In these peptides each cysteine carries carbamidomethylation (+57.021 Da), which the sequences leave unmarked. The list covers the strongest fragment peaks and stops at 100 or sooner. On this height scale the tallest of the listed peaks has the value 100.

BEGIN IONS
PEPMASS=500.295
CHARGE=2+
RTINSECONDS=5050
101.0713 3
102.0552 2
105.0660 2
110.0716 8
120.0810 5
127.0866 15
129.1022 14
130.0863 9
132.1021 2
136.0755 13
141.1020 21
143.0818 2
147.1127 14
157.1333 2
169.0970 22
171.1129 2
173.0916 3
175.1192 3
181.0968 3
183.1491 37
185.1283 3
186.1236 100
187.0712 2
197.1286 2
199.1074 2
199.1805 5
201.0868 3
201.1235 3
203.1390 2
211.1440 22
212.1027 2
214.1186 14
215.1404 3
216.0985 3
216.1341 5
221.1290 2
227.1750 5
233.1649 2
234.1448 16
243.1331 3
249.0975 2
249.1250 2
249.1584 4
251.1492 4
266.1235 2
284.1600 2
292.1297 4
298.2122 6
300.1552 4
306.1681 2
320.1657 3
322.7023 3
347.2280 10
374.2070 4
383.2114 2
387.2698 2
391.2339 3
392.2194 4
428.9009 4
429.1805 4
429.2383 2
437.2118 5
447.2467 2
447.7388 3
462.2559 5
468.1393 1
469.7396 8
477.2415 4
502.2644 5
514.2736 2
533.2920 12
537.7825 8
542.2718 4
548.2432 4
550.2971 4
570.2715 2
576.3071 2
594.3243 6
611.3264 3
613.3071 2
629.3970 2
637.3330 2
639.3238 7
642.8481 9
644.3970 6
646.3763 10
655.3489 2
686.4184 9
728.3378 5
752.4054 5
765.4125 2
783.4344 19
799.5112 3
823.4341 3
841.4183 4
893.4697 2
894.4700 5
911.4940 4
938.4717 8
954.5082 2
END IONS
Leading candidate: EALGELVIR
Certainty: leaning, 70%
Not ruled out: other [doubtful, 30%]
Observed mass: 998.575 Da
Marked peaks: a1 (102.06) | a2 (173.09) | y1 (175.12) | b2 (201.09) | y3 (387.27) | y5 (629.40) | y6 (686.42) | y7 (799.51)

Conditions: Digestion of the proteins employed trypsin. Fragmentation was done with HCD.